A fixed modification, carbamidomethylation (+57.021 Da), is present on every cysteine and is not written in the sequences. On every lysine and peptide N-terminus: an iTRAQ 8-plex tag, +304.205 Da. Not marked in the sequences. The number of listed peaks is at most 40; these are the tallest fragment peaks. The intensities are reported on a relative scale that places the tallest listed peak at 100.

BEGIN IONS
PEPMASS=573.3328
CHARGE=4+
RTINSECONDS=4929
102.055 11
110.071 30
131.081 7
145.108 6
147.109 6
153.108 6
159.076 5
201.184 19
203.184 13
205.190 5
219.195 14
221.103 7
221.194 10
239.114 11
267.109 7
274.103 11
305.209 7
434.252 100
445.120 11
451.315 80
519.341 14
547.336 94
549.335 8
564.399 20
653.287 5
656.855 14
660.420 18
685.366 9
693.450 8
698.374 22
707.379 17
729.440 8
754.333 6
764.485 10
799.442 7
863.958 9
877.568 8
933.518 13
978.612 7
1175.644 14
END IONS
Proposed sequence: ELISADLEHTLAELK
Estimated probability: 99%
Modified residues: only the fixed ones
Theoretical neutral mass: 2289.3041 Da
Precursor mass error: -0.9 ppm
Matched intensity: 84%
Bond coverage: 11 of 14
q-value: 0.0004
Neutral mass: 2289.302 Da
Peaks accounted for: 451.315 = y1, 564.399 = y2, 693.450 = y3, 764.485 = y4, 877.568 = y5, 978.612 = y6, 434.252 = b1, 547.336 = b2, 660.420 = b3, 933.518 = b6, 1175.644 = b8, 656.855 = b9 2+, 707.379 = b10 2+, 799.442 = b12 2+, 863.958 = b13 2+, 549.335 = y7-H2O 2+, 729.440 = b4-H2O, 698.374 = b10-H2O 2+, 519.341 = a2, 131.081 = SA-CO internal, 159.076 = SA internal, 221.103 = HT-H2O internal, 239.114 = HT internal, 267.109 = EH internal, 274.103 = SAD internal, 102.055 = imm E, 110.071 = imm H, 305.209 = tag ion

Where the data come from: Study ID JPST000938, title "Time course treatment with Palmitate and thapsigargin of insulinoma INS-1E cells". The sample was obtained from Rattus rattus. Sample details: material: INS-1E insulinoma cells; strain: INS-1E. Proteolytic enzyme: trypsin. Precursors were fragmented using HCD; instrument: LTQ Orbitrap Velos.